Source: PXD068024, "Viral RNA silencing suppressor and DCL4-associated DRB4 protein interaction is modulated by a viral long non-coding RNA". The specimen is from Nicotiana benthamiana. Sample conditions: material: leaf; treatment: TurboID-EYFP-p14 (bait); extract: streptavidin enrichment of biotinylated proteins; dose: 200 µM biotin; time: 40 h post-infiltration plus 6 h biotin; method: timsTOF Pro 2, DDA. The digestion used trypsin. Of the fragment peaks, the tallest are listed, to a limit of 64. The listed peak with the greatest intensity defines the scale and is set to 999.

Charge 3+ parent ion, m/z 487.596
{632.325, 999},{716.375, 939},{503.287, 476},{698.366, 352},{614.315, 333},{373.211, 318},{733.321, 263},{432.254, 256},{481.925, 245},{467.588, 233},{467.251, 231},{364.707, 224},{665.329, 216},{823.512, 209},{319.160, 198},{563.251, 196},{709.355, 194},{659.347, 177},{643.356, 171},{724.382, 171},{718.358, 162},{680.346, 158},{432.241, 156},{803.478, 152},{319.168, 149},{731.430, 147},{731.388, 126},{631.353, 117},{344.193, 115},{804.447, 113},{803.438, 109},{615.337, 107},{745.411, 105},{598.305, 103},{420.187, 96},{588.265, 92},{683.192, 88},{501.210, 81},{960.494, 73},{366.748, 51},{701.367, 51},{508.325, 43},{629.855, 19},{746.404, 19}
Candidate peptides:
#1 KWVSGTGIEAIGDK (prob. 99%)
Mods: none; Formula: C65H105N17O21; Calculated monoisotopic mass: 1459.7671 Da; Backbone bonds with an ion: 7 of 13; Order taken from the database: K1-S4, G5-T6, G12-K14
Ion assignments:
- y3, 319.160
- y4, 432.241
- y5, 503.287
- y6, 632.325
- y7, 745.411
- y7(2+), 373.211
- y10, 960.494
- b6, 659.347
- b7, 716.375
- y6-18, 614.315
- b7-18, 698.366
- a6, 631.353
- prec-17(3+), 481.925